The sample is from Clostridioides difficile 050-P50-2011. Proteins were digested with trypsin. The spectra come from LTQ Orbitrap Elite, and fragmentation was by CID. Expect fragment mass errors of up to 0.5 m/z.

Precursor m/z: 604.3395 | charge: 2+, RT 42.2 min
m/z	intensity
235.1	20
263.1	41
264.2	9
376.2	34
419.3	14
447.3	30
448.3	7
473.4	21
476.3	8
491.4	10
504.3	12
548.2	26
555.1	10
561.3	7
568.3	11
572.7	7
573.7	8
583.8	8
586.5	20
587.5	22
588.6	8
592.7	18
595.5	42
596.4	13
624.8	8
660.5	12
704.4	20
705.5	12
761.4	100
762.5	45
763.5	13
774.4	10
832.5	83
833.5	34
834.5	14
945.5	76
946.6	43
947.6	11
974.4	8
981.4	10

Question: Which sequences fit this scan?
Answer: VYLAGGVNSISK
Assignment confidence: 99%

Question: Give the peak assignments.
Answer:
ion	m/z
a2	235.1
b2	263.1
b3	376.2
a4	419.3
b4	447.3
b4 isotope	448.3
y10++	473.4
a5	476.3
b5	504.3
y5	548.2
b6	561.3
prec-H2O++	595.5
y7	704.4
y7 isotope	705.5
y8	761.4
y8 isotope	762.5
b8	774.4
y9	832.5
y9 isotope	833.5
y10	945.5
y10 isotope	946.6
b10	974.4